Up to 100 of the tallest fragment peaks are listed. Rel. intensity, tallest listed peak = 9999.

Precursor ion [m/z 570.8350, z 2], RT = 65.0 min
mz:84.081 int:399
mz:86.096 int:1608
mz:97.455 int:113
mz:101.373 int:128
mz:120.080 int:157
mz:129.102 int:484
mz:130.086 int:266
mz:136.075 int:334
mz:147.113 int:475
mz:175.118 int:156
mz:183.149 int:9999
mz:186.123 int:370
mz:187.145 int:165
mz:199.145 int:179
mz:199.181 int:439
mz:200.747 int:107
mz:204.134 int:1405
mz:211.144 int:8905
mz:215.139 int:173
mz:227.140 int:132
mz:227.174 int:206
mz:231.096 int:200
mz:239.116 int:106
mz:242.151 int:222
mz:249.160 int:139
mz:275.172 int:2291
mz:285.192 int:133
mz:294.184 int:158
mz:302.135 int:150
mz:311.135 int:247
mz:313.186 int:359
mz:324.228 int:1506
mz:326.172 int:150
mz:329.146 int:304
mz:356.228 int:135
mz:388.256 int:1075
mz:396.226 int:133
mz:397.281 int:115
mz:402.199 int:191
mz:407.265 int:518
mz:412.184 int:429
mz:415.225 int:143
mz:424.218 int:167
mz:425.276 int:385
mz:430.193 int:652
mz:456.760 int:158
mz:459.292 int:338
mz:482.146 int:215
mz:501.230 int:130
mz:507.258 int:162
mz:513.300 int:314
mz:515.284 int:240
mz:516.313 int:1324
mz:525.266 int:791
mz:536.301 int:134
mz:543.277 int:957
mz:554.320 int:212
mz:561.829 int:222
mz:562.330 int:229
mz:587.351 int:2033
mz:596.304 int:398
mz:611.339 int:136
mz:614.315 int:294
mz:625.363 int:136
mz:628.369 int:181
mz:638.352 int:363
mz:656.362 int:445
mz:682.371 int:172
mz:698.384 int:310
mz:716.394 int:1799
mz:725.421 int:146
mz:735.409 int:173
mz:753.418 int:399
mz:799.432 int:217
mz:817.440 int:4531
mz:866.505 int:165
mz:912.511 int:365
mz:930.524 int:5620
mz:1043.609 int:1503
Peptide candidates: {"PLLTEAGAIAGK": 0.99}
Modified residues: none | Monoisotopic mass: 1139.6550 Da | Precursor error: +0.4 ppm | Source protein: Glutaredoxin-C2 (GRXC2, Q9FNE2) | Organism: Arabidopsis thaliana | Observed mass: 1139.655 Da | Peptide ends: one end was not made by the enzyme
Fragment matches: 84.081 Imm-K-17 | 86.096 Imm-L/I | 129.102 y1-18 | 130.086 y1-17 | 147.113 y1 | 183.149 a2 | 186.123 y2-18 | 187.145 int LT-28 | 199.181 int LL-28 | 204.134 y2 | 211.144 b2 | 215.139 int LT | 227.174 int LL | 231.096 int TE | 242.151 int GAI | 275.172 y3 | 302.135 int TEA | 313.186 int AGAI | 324.228 b3 | 329.146 int EAGA | 388.256 y4 | 397.281 a4 | 407.265 b4-18 | 425.276 b4 | 456.760 y10-18^2+ | 459.292 y5 | 513.300 y11-18^2+ | 516.313 y6 | 554.320 b5 | 561.829 precursor-18^2+ | 562.330 precursor-18^2+ isotope | 587.351 y7 | 682.371 b7 | 698.384 y8-18 | 716.394 y8 | 725.421 a8 | 735.409 b8-18 | 753.418 b8 | 799.432 y9-18 | 817.440 y9 | 866.505 b9 | 912.511 y10-18 | 930.524 y10 | 1043.609 y11

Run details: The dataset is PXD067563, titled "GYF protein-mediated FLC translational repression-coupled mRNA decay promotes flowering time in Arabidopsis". The material is from Arabidopsis thaliana. Sample details: material: seedlings; time: 1 week old; genotype: wild type; treatment: GFP-Trap pull-down; extract: GFP-Trap immunoprecipitate, on-bead digest. Digest: trypsin. Acquisition details: instrument Orbitrap Eclipse, fragmentation HCD.